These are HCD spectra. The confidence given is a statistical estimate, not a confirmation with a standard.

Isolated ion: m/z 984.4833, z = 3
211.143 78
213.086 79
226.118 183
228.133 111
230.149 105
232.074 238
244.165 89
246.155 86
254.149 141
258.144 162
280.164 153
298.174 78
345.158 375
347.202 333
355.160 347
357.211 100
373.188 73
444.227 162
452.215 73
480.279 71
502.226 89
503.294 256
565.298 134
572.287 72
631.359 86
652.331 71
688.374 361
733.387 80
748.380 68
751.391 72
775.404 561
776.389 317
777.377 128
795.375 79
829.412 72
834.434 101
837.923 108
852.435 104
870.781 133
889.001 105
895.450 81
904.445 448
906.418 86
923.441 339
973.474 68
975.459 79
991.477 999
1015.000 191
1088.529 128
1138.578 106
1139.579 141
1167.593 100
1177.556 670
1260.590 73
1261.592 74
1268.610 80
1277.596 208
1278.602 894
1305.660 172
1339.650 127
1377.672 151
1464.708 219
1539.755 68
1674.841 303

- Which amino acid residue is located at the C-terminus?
  Arginine (R)

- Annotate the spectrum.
  246.155 is y2 +AR | 347.202 is y3 +T | 503.294 is y5 +GV | 688.374 is y7 +GQ | 775.404 is y8 +S | 904.445 is y9 +E | 991.477 is y10 +S | 1177.556 is y11 +W | 1278.602 is y12 +T | 1377.672 is y13 +V | 1464.708 is y14 +S | 1674.841 is y16 +PL | 837.923 is y16^2 | 1015.000 is y19^2 +PQE | 1088.529 is y20^2 +F | 232.074 is b2 +AC(cam) | 345.158 is b3 +L | 444.227 is b4 +V | 572.287 is b5 +Q | 923.441 is b8 +GFF | 1277.596 is b11 +PQE | 973.474 is y10-H2O | 829.412 is y16-NH3^2 | 906.418 is b8-NH3 | 895.450 is a8 | 211.143 is int. PL | 226.118 is int. PQ | 228.133 is int. VQ | 258.144 is int. GVT | 280.164 is int. PLS-H2O | 298.174 is int. PLS | 355.160 is int. PQE | 373.188 is int. C(cam)LV | 452.215 is int. PQEP | 502.226 is int. FPQE | 565.298 is int. PQEPL | 652.331 is int. PQEPLS

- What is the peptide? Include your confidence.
  AC(cam)LVQGFFPQEPLSVTWSESGQGVTAR
Match confidence: 0.99

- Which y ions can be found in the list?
  y2, y3, y5, y7, y8, y9, y10, y11, y12, y13, y14, y16, y19 and y20.

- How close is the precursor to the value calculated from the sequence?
  Error -0.1 ppm vs. calculated m/z 984.4834.

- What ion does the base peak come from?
  The ion y10 accounts for m/z 991.477: the last 10 residues (SESGQGVTAR), charge 1+.